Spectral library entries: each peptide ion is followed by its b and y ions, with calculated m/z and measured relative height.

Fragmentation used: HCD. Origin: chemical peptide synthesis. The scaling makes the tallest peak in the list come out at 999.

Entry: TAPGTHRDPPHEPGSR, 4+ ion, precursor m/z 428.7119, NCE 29
173.092(230) "b2"
175.119(30) "y1"
208.616(130) "y4++"
319.172(70) "y3"
341.667(140) "y6++"
390.193(150) "y7++"
416.225(649) "y4"
428.214(100) "b5"
438.720(999) "y8++"
462.560(20) "y12+++"
481.568(90) "y13+++"
496.233(10) "y9++"
513.919(919) "y14+++"
537.598(40) "y15+++"
545.268(140) "y5"
574.284(30) "y10++"
642.813(50) "y11++"
682.327(90) "y6"
693.337(40) "y12++"
721.848(90) "y13++"
779.379(40) "y7"
876.432(80) "y8"

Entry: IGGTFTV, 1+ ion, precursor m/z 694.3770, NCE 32
118.086(34) "y1"
171.113(440) "b2"
219.134(999) "y2"
228.134(542) "b3"
329.182(982) "b4"
366.202(406) "y3"
476.250(390) "b5"
577.298(288) "b6"
581.293(85) "y6"

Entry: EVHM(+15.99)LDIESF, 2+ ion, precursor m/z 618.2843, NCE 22
166.086(470) "y1"
229.118(20) "b2"
253.118(999) "y2"
366.177(20) "b3"
371.165(10) "b6++"
382.161(100) "y3"
427.707(50) "b7++"
492.229(200) "b8++"
495.245(30) "y4"
513.213(50) "b4"
535.745(290) "b9++"
626.297(80) "b5"
741.324(180) "b6"
854.408(370) "b7"
983.450(919) "b8"
1007.450(10) "y8"
1070.482(250) "b9"

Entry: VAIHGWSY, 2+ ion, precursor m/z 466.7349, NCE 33
171.113(120) "b2"
182.081(999) "y1"
269.113(360) "y2"
284.197(10) "b3"
332.682(10) "b6++"
421.256(200) "b4"
478.277(280) "b5"
649.273(140) "y5"
664.357(170) "b6"
751.389(180) "b7"
762.357(80) "y6"
833.394(180) "y7"

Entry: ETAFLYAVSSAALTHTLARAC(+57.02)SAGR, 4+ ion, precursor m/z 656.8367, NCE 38
175.119(190) "y1"
231.098(70) "b2"
232.140(20) "y2"
302.135(90) "b3"
303.178(30) "y3"
390.210(30) "y4"
434.223(30) "y12+++"
449.203(40) "b4"
471.918(20) "y13+++"
481.253(40) "y9++"
495.597(30) "y14+++"
519.276(30) "y15+++"
531.777(90) "y10++"
548.286(40) "y16+++"
562.287(30) "b5"
577.297(70) "y17+++"
600.307(230) "y11++"
621.277(40) "y6"
650.831(300) "y12++"
707.373(250) "y13++"
742.891(320) "y14++"
778.410(290) "y15++"
821.926(410) "y16++"
865.442(999) "y17++"
914.976(310) "y18++"
950.495(250) "y19++"
1032.026(90) "y20++"

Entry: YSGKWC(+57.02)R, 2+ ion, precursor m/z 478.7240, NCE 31
175.119(200) "y1"
251.103(140) "b2"
325.166(130) "y4++"
335.150(150) "y2"
353.676(420) "y5++"
397.192(999) "y6++"
436.219(30) "b4"
521.229(809) "y3"
622.298(20) "b5"
649.324(140) "y4"
706.345(759) "y5"
793.377(579) "y6"

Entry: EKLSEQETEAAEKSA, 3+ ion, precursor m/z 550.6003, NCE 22
177.087(150) "y2"
253.134(40) "y5++"
258.145(70) "b2"
288.653(150) "y6++"
305.182(130) "y3"
353.174(50) "y7++"
358.185(20) "b6++"
371.229(40) "b3"
403.698(280) "y8++"
422.706(110) "b7++"
434.225(270) "y4"
458.261(70) "b4"
468.219(40) "y9++"
473.230(240) "b8++"
505.262(709) "y5"
532.249(50) "y10++"
537.751(380) "b9++"
573.270(240) "b10++"
576.299(999) "y6"
587.304(60) "b5"
608.788(60) "b11++"
673.310(50) "b12++"
696.828(70) "y13++"
705.341(460) "y7"
715.362(80) "b6"
737.357(120) "b13++"
780.873(140) "b14++"
806.389(240) "y8"
844.405(190) "b7"
935.432(50) "y9"
945.452(110) "b8"
1074.495(100) "b9"
1345.612(30) "b12"